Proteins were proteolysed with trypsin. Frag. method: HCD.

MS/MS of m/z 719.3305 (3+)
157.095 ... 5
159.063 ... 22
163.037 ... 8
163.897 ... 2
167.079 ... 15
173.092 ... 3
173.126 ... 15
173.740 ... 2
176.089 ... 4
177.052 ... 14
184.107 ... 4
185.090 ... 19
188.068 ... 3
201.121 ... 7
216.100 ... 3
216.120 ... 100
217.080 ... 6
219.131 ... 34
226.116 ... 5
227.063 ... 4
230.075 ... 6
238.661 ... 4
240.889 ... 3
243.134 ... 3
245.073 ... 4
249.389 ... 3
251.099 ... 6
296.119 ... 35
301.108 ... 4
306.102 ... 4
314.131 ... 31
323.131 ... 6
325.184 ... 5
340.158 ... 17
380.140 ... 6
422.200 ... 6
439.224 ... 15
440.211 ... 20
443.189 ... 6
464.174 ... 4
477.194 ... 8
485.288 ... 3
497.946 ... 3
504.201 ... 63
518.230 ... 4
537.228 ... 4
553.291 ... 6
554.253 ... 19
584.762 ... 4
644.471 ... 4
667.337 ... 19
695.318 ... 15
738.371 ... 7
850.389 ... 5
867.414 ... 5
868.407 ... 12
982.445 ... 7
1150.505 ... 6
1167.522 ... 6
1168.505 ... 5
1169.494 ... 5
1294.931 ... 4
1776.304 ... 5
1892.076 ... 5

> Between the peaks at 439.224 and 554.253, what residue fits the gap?
The residue matching the gap of 115.029 is aspartate (D), residue mass 115.027.

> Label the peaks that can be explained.
y2 +SL (219.131), y6 (695.318), b3 +NPQ (340.158), b4 +V (439.224), b5 +D (554.253), b6 +I (667.337), b7 +A (738.371), b8 +E (867.414), b9 +D (982.445), b11 +NA (1167.522), y2-H2O (201.121), b3-NH3 (323.131), b4-NH3 (422.200), b5-NH3 (537.228), b8-NH3 (850.389), b11-NH3 (1150.505), a2 (184.107), int(PSE-H2O) (296.119), int(PSE) (314.131), int(PQV) (325.184), int(SEY) (380.140), int(PQVD) (440.211), int(PSEY) (477.194), int(PQVDI) (553.291)

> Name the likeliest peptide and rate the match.
* NPQVDIAEDNAFFPSEYSL - 99%

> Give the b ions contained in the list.
b3, b4, b5, b6, b7, b8, b9 and b11.

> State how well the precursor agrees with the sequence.
Calc. m/z 719.3321, error -2.3 ppm.

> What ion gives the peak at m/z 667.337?
m/z 667.337, ion b6, the first 6 residues (NPQVDI), charge 1+.

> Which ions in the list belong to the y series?
y2 and y6.